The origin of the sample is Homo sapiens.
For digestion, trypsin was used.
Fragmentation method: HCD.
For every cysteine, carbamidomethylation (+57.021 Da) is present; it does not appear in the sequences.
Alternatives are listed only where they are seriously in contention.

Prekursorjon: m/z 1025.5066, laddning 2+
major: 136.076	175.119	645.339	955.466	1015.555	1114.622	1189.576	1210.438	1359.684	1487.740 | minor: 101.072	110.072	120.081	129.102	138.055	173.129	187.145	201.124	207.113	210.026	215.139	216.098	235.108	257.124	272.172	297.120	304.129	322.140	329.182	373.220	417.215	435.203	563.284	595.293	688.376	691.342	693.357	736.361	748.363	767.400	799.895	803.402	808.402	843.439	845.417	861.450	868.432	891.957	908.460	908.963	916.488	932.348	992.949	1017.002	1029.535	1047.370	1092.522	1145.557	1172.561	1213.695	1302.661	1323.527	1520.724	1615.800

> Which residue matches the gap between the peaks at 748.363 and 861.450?
Delta = 113.087; match: leucine or isoleucine (L/I) (residue mass 113.084).

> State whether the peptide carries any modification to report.
No modifications to list.

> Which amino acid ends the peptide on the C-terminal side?
That is arginine (R).

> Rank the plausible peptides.
YASLQQGLPHSGGFFSTPR, probability 0.99

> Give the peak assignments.
ion	m/z
y11	1189.576
y13	1359.684
Imm-Y	136.076
y9	955.466
y1	175.119
y14	1487.740
prec-17^2	1017.002
y8	868.432
y2	272.172
b3	322.140
y17^2 iso1	908.963
b2	235.108
a2	207.113
b3-18	304.129
y17^2	908.460
Imm-Q	101.072
b8	861.450
y10	1092.522
int SLQ	329.182
int QQ	257.124
b4-18	417.215
y12	1302.661
b7	748.363
y15-17^2	799.895
int SL	201.124
y11^2	595.293
Imm-H	110.072
b6	691.342
b8-18	843.439
y15	1615.800
b5	563.284
int SL-28	173.129
y3	373.220
Imm-F	120.081
y15^2	808.402

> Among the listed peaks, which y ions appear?
y1, y2, y3, y8, y9, y10, y11, y12, y13, y14, y15 and y17.

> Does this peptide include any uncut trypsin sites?
None were missed.

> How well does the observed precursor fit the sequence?
The error is -4.0 ppm relative to the theoretical m/z of 1025.5107.